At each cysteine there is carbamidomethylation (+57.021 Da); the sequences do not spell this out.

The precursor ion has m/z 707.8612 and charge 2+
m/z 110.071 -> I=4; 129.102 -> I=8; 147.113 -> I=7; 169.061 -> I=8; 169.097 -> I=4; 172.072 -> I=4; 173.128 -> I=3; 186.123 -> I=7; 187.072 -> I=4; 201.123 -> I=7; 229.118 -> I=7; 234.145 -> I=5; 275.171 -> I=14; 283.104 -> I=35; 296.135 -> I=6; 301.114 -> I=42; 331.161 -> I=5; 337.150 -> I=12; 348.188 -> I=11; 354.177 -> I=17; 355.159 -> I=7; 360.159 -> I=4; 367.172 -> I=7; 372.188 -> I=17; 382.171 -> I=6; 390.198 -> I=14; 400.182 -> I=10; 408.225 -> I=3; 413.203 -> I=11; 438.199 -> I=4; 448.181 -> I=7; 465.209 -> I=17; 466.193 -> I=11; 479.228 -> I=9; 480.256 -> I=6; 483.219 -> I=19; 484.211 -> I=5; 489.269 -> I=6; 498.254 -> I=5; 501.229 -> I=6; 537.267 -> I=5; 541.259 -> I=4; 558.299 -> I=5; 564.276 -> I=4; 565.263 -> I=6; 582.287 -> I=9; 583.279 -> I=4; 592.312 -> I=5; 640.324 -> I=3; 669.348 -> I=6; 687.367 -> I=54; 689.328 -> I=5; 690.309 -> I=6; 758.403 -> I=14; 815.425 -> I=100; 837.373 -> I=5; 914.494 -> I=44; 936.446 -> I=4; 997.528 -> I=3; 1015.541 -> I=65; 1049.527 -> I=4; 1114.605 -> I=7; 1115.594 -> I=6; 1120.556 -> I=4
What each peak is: 129.102 is y1-H2O | 147.113 is y1 | 169.061 is b2-H2O | 169.097 is internal AP | 172.072 is internal GN | 187.072 is b2 | 201.123 is y2-NH3 | 275.171 is y3 | 283.104 is b3-H2O | 301.114 is b3 | 372.188 is y4-H2O | 382.171 is b4-H2O | 390.198 is y4 | 400.182 is b4 | 413.203 is internal PTVD | 483.219 is b5-H2O | 489.269 is y5 | 501.229 is b5 | 541.259 is internal PTVDGA | 582.287 is b6-H2O | 687.367 is y7 | 758.403 is y8 | 815.425 is y9 | 914.494 is y10 | 997.528 is y11-H2O | 1015.541 is y11 | 1114.605 is y12
Peptide call: EGNVTVGAPTVDGAK (99%)
Mods: none; Calculated mass: 1413.7100 Da; Precursor mass error: -1.5 ppm; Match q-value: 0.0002; Organism: Segatella baroniae

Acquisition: This one is from Segatella baroniae B14. The sample: strain: B14; material: cells; medium: M2-B. Protein digestion was performed with trypsin. Measured on Q Exactive HF (HCD).